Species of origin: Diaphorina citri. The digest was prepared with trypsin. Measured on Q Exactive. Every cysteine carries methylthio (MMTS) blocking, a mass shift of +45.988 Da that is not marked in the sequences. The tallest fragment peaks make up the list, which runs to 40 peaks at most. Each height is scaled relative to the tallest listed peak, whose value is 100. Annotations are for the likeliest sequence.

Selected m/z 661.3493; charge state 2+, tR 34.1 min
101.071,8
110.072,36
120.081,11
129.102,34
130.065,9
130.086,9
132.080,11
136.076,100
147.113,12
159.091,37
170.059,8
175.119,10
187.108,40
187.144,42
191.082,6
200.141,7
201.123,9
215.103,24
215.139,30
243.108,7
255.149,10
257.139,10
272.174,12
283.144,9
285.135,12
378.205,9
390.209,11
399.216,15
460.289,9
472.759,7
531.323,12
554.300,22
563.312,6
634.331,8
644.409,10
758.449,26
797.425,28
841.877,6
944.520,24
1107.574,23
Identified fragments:
- 175.119: y_1
- 563.312: y_5
- 797.425: y_7
- 399.216: y_7^2
- 215.139: b_2
- 378.205: b_3
- 390.209: y_7-H2O^2
- 187.144: a_2
- 201.123: internal LS
- 257.139: internal FH-CO
- 285.135: internal FH
- 110.072: immonium H
- 120.081: immonium F
- 136.076: immonium Y
Match: TLYFHPLSSTR (prob. 99%)
Chemical formula: C61H92N16O17
Calculated mass: 1320.6826 Da
Mass error: +1.1 ppm
Intensity explained: 46%
Measured neutral mass: 1320.684 Da
Stretches of unproven order: T1-L2, H5-P6, L7-T10